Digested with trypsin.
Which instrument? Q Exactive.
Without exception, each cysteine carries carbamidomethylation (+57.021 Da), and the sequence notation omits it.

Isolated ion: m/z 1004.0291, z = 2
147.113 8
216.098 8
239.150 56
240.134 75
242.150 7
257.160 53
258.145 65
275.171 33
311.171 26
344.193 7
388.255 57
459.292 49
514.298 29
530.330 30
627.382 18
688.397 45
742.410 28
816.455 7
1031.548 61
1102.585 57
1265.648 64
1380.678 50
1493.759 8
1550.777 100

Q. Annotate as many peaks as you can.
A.
147.113 y1
216.098 int SQ
242.150 int LQ
257.160 y2-H2O
258.145 y2-NH3
275.171 y2
311.171 b3-H2O
344.193 int SQK
388.255 y3
459.292 y4
514.298 b5
530.330 y5
627.382 b6
688.397 y7
742.410 b7
816.455 y8
1031.548 y10
1102.585 y11
1265.648 y12
1380.678 y13
1493.759 y14
1550.777 y15

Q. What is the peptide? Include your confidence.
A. ISQKGLDYASQQGTAALQK [0.99]

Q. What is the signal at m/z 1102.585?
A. m/z 1102.585 represents y11, namely the last 11 residues (ASQQGTAALQK), charge 1+.